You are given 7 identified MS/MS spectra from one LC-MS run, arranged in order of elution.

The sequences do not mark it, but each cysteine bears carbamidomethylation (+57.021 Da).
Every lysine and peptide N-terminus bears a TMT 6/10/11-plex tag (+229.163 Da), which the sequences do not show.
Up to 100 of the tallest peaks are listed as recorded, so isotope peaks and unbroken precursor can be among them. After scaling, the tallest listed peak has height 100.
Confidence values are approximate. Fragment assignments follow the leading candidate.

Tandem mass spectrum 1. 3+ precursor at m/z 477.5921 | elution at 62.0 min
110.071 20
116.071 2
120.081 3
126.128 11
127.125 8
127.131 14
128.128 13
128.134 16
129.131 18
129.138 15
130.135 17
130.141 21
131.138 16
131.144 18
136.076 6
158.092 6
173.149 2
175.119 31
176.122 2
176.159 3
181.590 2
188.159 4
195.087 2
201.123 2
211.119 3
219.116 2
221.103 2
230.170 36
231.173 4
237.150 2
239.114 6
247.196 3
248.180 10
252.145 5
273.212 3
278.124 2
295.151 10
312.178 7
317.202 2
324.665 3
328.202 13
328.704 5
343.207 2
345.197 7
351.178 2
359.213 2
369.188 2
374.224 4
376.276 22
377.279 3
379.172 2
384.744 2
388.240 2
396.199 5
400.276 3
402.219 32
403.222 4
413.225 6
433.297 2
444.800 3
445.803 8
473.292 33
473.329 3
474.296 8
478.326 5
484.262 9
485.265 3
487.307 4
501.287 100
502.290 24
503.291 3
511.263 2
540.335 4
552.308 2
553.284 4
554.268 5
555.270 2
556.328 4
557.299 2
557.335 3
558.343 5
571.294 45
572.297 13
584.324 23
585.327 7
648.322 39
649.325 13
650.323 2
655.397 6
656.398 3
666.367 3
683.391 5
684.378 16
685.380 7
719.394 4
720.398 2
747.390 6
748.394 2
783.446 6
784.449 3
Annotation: 175.119 (y1 +R), 312.178 (y2 +H), 413.225 (y3 +T), 484.262 (y4 +A), 571.294 (y5 +S), 684.378 (y6 +L), 783.446 (y7 +V), 345.197 (b1 +D), 402.219 (b2 +G), 501.287 (b3 +V), 648.322 (b4 +M(+15.99)), 747.390 (b5 +V), 158.092 (y1-NH3), 295.151 (y2-NH3), 396.199 (y3-NH3), 553.284 (y5-H2O), 554.268 (y5-NH3), 666.367 (y6-H2O), 584.324 (b4-CH4SO), 683.391 (b5-CH4SO), 317.202 (a1), 374.224 (a2), 473.292 (a3), 719.394 (a5), 201.123 (internal-LS), 211.119 (internal-TH-CO), 221.103 (internal-TH-H2O), 239.114 (internal-TH), 110.071 (immonium H), 230.170 (whole tag), 126.128 (tag reporter), 127.125 (tag reporter), 127.131 (tag reporter), 128.128 (tag reporter), 128.134 (tag reporter), 129.131 (tag reporter), 129.138 (tag reporter), 130.135 (tag reporter), 130.141 (tag reporter), 131.138 (tag reporter), 131.144 (tag reporter), 176.122 (y1 isotope), 231.173 (whole tag isotope), 403.222 (b2 isotope), 474.296 (a3 isotope), 485.265 (y4 isotope), 502.290 (b3 isotope), 503.291 (b3 2nd isotope), 555.270 (y5-NH3 isotope), 572.297 (y5 isotope), 585.327 (b4-CH4SO isotope), 649.325 (b4 isotope), 650.323 (b4 2nd isotope), 685.380 (y6 isotope), 720.398 (a5 isotope), 748.394 (b5 isotope), 784.449 (y7 isotope)
Rank 1: DGVM(+15.99)VLSATHR
Reliability: 99%
Modifications: oxidation on M4 | Chemical formula: C57[13C]4H104N17[15N]O19S | Intensity explained: 81%

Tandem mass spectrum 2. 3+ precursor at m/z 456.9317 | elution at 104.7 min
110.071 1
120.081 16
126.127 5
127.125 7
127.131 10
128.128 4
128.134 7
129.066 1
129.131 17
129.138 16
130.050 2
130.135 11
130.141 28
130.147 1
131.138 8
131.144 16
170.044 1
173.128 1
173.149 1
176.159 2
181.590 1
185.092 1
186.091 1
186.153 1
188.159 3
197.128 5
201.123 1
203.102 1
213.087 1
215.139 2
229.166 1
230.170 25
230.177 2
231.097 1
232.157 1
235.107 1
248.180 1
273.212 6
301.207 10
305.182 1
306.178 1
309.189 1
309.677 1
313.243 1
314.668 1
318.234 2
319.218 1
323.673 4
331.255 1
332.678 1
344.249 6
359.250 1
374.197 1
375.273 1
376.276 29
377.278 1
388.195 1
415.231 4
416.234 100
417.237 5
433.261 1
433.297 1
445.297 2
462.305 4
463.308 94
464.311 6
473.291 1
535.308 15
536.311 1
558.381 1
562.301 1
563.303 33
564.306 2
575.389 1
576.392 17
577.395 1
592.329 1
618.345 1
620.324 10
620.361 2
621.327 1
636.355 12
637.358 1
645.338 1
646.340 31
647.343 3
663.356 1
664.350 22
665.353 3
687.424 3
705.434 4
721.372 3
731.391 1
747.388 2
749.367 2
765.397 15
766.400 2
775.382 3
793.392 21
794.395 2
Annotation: 376.276 (y1 +K), 463.308 (y2 +S), 232.157 (y2 2+), 576.392 (y3 +I), 705.434 (y4 +E), 301.207 (b1 +A), 416.234 (b2 +D), 563.303 (b3 +F), 664.350 (b4 +T), 793.392 (b5 +E), 359.250 (y1-NH3), 445.297 (y2-H2O), 558.381 (y3-H2O), 687.424 (y4-H2O), 646.340 (b4-H2O), 775.382 (b5-H2O), 273.212 (a1), 535.308 (a3), 636.355 (a4), 765.397 (a5), 173.128 (internal-IS-CO), 201.123 (internal-IS), 203.102 (internal-TE-CO), 213.087 (internal-TE-H2O), 231.097 (internal-TE), 120.081 (immonium F), 230.170 (whole tag), 126.127 (tag reporter), 127.125 (tag reporter), 127.131 (tag reporter), 128.128 (tag reporter), 128.134 (tag reporter), 129.131 (tag reporter), 129.138 (tag reporter), 130.135 (tag reporter), 130.141 (tag reporter), 130.147 (tag reporter), 131.138 (tag reporter), 131.144 (tag reporter), 377.278 (y1 isotope), 417.237 (b2 isotope), 464.311 (y2 isotope), 536.311 (a3 isotope), 564.306 (b3 isotope), 577.395 (y3 isotope), 637.358 (a4 isotope), 647.343 (b4-H2O isotope), 665.353 (b4 isotope), 766.400 (a5 isotope), 794.395 (b5 isotope)
Rank 1: ADFTEISK
Reliability: 99%
Modifications: only the fixed ones | Chemical formula: C56[13C]8H103N11[15N]2O19 | Intensity explained: 88%

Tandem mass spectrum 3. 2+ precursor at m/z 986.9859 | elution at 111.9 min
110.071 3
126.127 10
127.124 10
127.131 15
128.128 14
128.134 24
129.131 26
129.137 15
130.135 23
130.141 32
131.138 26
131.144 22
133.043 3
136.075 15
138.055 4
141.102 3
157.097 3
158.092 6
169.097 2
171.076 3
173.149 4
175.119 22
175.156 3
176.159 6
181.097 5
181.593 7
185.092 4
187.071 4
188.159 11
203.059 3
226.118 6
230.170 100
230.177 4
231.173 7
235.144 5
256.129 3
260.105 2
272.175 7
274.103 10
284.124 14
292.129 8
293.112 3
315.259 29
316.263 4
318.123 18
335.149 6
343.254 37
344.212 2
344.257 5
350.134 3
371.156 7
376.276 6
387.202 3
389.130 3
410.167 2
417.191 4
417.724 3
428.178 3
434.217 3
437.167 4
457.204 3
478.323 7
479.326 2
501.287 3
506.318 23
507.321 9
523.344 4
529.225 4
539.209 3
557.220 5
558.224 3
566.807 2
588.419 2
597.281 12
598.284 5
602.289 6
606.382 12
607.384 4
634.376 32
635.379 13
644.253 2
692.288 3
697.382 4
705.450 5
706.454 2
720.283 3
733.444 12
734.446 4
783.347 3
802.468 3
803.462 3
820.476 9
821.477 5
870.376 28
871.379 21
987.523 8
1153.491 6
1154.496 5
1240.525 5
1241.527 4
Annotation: 175.119 (y1 +R), 335.149 (y2 +C), 434.217 (y3 +V), 597.281 (y4 +Y), 783.347 (y6 +GE), 870.376 (y7 +S), 1153.491 (y10 +PAD), 1240.525 (y11 +S), 343.254 (b1 +L), 506.318 (b2 +Y), 634.376 (b3 +Q), 733.444 (b4 +V), 820.476 (b5 +S), 158.092 (y1-NH3), 318.123 (y2-NH3), 417.191 (y3-NH3), 802.468 (b5-H2O), 315.259 (a1), 478.323 (a2), 606.382 (a3), 705.450 (a4), 141.102 (internal-PA-CO), 157.097 (internal-SP-CO), 169.097 (internal-PA), 185.092 (internal-SP), 187.071 (internal-AD), 256.129 (internal-SPA), 260.105 (internal-VC), 274.103 (internal-ADS), 284.124 (internal-PAD), 292.129 (internal-YQ), 293.112 (internal-EY), 350.134 (internal-GEY), 371.156 (internal-SPAD), 389.130 (internal-DSGE), 428.178 (internal-PADSG), 437.167 (internal-SGEY), 557.220 (internal-PADSGE), 133.043 (immonium C(cam)), 136.075 (immonium Y), 230.170 (whole tag), 126.127 (tag reporter), 127.124 (tag reporter), 127.131 (tag reporter), 128.128 (tag reporter), 128.134 (tag reporter), 129.131 (tag reporter), 129.137 (tag reporter), 130.135 (tag reporter), 130.141 (tag reporter), 131.138 (tag reporter), 131.144 (tag reporter), 231.173 (whole tag isotope), 316.263 (a1 isotope), 344.257 (b1 isotope), 479.326 (a2 isotope), 507.321 (b2 isotope), 558.224 (internal-PADSGE isotope), 598.284 (y4 isotope), 607.384 (a3 isotope), 635.379 (b3 isotope), 706.454 (a4 isotope), 734.446 (b4 isotope), 821.477 (b5 isotope), 871.379 (y7 isotope), 1154.496 (y10 isotope), 1241.527 (y11 isotope)
Rank 1: LYQVSPADSGEYVCR
Reliability: 99%
Modifications: only the fixed ones | Chemical formula: C83[13C]4H134N21[15N]O28S | Intensity explained: 85%

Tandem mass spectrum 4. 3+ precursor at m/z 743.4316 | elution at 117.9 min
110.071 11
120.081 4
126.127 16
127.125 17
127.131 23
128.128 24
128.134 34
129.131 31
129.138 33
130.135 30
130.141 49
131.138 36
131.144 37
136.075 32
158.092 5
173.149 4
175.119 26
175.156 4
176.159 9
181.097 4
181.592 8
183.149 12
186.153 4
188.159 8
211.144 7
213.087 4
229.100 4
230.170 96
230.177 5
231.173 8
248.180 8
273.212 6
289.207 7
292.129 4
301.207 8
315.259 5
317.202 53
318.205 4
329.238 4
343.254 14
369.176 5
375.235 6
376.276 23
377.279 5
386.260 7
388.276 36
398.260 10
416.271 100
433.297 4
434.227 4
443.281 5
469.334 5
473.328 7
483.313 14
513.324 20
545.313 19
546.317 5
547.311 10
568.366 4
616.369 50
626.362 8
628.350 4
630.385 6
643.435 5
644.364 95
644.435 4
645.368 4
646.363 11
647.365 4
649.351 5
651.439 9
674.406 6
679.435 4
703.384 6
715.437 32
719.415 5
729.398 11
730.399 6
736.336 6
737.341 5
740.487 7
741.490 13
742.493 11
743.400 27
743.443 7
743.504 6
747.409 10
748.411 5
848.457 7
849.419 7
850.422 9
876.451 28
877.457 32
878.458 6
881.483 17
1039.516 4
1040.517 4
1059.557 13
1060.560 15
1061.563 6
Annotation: 175.119 (y1 +R), 626.362 (y6), 881.483 (y9 +PGT), 301.207 (b1 +A), 649.351 (b5), 877.457 (b7 +ID), 674.406 (b9 2+ +IK), 158.092 (y1-NH3), 273.212 (a1), 120.081 (immonium F), 230.170 (whole tag), 126.127 (tag reporter), 127.125 (tag reporter), 127.131 (tag reporter), 128.128 (tag reporter), 128.134 (tag reporter), 129.131 (tag reporter), 129.138 (tag reporter), 130.135 (tag reporter), 130.141 (tag reporter), 131.138 (tag reporter), 131.144 (tag reporter), 231.173 (whole tag isotope), 878.458 (b7 isotope)
Rank 1: AFGSGIDIKPGTPPISGR
Reliability: 90%
Modifications: only the fixed ones | Chemical formula: C95[13C]8H168N24[15N]2O28 | Intensity explained: 37%
Likely also present: LSDTTEYQPILSSYSHR (3+), giving 545.313 (b3), 646.363 (b4), 736.336 (y6), 747.409 (b5), 849.419 (y7), 876.451 (b6), 1039.516 (b7), 1059.557 (y9)

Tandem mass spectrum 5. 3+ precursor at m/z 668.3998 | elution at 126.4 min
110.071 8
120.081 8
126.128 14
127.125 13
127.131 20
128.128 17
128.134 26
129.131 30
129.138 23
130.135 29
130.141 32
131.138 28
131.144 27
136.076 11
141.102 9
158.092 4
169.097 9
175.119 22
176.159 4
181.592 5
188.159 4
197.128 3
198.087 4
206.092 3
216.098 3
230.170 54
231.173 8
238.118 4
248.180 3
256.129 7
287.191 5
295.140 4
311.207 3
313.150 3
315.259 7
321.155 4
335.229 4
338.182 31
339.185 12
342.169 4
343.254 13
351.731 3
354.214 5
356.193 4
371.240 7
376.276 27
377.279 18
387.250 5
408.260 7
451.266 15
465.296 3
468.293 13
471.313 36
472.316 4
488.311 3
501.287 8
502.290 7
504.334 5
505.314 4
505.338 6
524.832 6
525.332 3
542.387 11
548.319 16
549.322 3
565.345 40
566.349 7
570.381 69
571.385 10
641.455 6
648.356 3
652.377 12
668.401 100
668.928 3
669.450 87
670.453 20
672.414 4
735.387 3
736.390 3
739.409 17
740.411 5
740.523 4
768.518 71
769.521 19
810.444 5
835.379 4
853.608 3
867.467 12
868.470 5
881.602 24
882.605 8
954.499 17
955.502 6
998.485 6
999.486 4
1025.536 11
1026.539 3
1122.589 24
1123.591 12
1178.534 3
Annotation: 175.119 (y1 +R), 371.240 (y3 +PV), 468.293 (y4 +P), 565.345 (y5 +P), 652.377 (y6 +S), 739.409 (y7 +S), 810.444 (y8 +A), 867.467 (y9 +G), 954.499 (y10 +S), 1025.536 (y11 +A), 1122.589 (y12 +P), 343.254 (b1 +I), 471.313 (b2 +Q), 570.381 (b3 +V), 768.518 (b5 +VV), 881.602 (b6 +L), 158.092 (y1-NH3), 354.214 (y3-NH3), 451.266 (y4-NH3), 548.319 (y5-NH3), 315.259 (a1), 542.387 (a3), 740.523 (a5), 853.608 (a6), 668.401 (p 3+), 141.102 (internal-PA-CO), 169.097 (internal-PA), 197.128 (internal-PV), 198.087 (internal-ASG-H2O), 216.098 (internal-ASG), 238.118 (internal-PAS-H2O), 256.129 (internal-PAS), 313.150 (internal-PASG), 230.170 (whole tag), 126.128 (tag reporter), 127.125 (tag reporter), 127.131 (tag reporter), 128.128 (tag reporter), 128.134 (tag reporter), 129.131 (tag reporter), 129.138 (tag reporter), 130.135 (tag reporter), 130.141 (tag reporter), 131.138 (tag reporter), 131.144 (tag reporter), 231.173 (whole tag isotope), 472.316 (b2 isotope), 549.322 (y5-NH3 isotope), 566.349 (y5 isotope), 571.385 (b3 isotope), 740.411 (y7 isotope), 769.521 (b5 isotope), 868.470 (y9 isotope), 882.605 (b6 isotope), 955.502 (y10 isotope), 1026.539 (y11 isotope), 1123.591 (y12 isotope)
Rank 1: IQVVVLPASGASSPPPVR
Reliability: 99%
Modifications: only the fixed ones | Chemical formula: C88[13C]4H156N23[15N]O25 | Intensity explained: 73%

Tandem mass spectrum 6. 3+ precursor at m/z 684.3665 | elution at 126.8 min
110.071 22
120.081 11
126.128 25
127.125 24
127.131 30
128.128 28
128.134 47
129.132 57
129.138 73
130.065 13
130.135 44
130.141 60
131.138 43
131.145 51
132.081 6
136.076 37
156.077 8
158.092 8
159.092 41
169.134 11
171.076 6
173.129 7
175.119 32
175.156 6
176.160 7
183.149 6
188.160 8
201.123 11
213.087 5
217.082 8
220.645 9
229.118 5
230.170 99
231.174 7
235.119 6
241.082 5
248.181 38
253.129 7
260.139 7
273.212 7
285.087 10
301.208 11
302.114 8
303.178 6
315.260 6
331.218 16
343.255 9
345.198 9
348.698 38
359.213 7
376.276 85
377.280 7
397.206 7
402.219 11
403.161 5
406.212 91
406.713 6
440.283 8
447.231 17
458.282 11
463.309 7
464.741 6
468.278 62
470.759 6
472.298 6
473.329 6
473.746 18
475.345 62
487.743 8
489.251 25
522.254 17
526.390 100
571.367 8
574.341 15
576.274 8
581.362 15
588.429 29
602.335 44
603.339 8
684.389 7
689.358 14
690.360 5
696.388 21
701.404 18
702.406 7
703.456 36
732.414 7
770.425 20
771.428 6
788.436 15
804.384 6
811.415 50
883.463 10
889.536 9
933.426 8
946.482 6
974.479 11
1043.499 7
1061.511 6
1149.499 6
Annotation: 376.276 (y1 +K), 475.345 (y2 +V), 588.429 (y3 +I), 703.456 (y4 +D), 889.536 (y5 +W), 331.218 (b1 +T), 468.278 (b2 +H), 581.362 (b3 +I), 696.388 (b4 +D), 348.698 (b4 2+), 811.415 (b5 +D), 406.212 (b5 2+), 974.479 (b6 +Y), 487.743 (b6 2+), 1061.511 (b7 +S), 397.206 (b5-H2O 2+), 1043.499 (b7-H2O), 522.254 (b7-H2O 2+), 440.283 (a2), 946.482 (a6), 201.123 (internal-ID-CO), 229.118 (internal-ID), 302.114 (internal-WD), 403.161 (internal-TWD), 110.071 (immonium H), 136.076 (immonium Y), 159.092 (immonium W), 230.170 (whole tag), 126.128 (tag reporter), 127.125 (tag reporter), 127.131 (tag reporter), 128.128 (tag reporter), 128.134 (tag reporter), 129.132 (tag reporter), 129.138 (tag reporter), 130.135 (tag reporter), 130.141 (tag reporter), 131.138 (tag reporter), 131.145 (tag reporter), 231.174 (whole tag isotope), 377.280 (y1 isotope), 406.713 (b5 2+ isotope)
Rank 1: THIDDYSTWDIVK
Reliability: 99%
Modifications: only the fixed ones | Chemical formula: C88[13C]8H145N19[15N]2O28 | Intensity explained: 65%
Likely also present: GDSLVSLSEEDLESGQR (3+), giving 175.119 (y1), 303.178 (y2), 402.219 (b2), 447.231 (y4), 489.251 (b3), 576.274 (y5), 602.335 (b4), 689.358 (y6), 701.404 (b5), 788.436 (b6), 804.384 (y7), 933.426 (y8), 1149.499 (y10)

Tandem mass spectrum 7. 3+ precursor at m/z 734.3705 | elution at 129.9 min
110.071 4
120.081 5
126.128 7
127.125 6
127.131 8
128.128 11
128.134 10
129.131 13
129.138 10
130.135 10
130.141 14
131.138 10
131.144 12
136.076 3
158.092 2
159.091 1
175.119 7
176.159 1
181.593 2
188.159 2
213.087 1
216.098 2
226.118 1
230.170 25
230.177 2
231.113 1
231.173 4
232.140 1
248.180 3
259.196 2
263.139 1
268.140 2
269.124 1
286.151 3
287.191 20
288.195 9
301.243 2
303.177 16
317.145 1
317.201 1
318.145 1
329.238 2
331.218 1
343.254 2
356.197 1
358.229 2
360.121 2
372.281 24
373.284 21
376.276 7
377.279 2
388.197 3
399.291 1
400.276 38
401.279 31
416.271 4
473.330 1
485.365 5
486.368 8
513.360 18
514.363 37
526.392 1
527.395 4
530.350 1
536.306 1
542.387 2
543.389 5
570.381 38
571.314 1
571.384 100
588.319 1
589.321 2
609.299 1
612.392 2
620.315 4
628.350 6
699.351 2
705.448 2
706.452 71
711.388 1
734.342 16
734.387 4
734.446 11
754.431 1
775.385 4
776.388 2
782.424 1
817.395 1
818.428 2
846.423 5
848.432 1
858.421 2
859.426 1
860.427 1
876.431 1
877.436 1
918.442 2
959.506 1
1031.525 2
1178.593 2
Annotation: 175.119 (y1 +R), 232.140 (y2 +G), 303.177 (y3 +A), 620.315 (y6 +PGY), 329.238 (b1 +V), 416.271 (b2 +S), 628.350 (b4 +PD), 775.385 (b5 +M(+15.99)), 846.423 (b6 +A), 959.506 (b7 +I), 158.092 (y1-NH3), 286.151 (y3-NH3), 817.395 (y8-CH4SO), 918.442 (y9-CH4SO), 1031.525 (y10-CH4SO), 1178.593 (y11-CH4SO), 711.388 (b5-CH4SO), 782.424 (b6-CH4SO), 301.243 (a1), 818.428 (a6), 120.081 (immonium F), 136.076 (immonium Y), 230.170 (whole tag), 126.128 (tag reporter), 127.125 (tag reporter), 127.131 (tag reporter), 128.128 (tag reporter), 128.134 (tag reporter), 129.131 (tag reporter), 129.138 (tag reporter), 130.135 (tag reporter), 130.141 (tag reporter), 131.138 (tag reporter), 131.144 (tag reporter), 231.173 (whole tag isotope), 776.388 (b5 isotope)
Rank 1: VSPDM(+15.99)AIFITM(+15.99)NPGYAGR
Reliability: 90%
Modifications: oxidation on M5 and oxidation on M11 | Chemical formula: C94[13C]4H154N23[15N]O29S2 | Intensity explained: 29%

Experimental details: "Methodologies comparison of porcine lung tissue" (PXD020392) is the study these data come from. The specimen is from Sus scrofa domesticus. Digestion protease: trypsin. Spectra were acquired by HCD fragmentation; the instrument was Orbitrap Fusion Lumos.